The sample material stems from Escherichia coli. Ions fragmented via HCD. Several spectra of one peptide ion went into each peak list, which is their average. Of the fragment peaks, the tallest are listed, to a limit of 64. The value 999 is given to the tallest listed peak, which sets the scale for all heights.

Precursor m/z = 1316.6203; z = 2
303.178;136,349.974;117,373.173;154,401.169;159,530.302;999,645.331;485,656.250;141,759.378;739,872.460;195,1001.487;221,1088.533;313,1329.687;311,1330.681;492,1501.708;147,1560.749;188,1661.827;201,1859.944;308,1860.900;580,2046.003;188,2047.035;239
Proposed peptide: N[Deamidated]AN[Deamidated]DGISVAQTTEGALSEINN[Deamidated]NLQR
P(correct): 0.80
Competing matches: N[Deamidated]AN[Deamidated]DGISVAQTTEGALSEINNN[Deamidated]LQR 0.05
Localization is not certain.
Interpreted peaks, taking the likeliest candidate: 303.18 is y2, 530.30 is y4, 645.33 is y5, 759.38 is y6, 872.46 is y7, 1001.49 is y8, 1088.53 is y9, 1329.69 is y12, 1859.94 is y17, 2046.00 is y19, 656.25 is b7-H2O, 373.17 is int(DGIS), 401.17 is int(N[Deamidated]DGI), 1330.68 is y12 13C, 2047.04 is y19 13C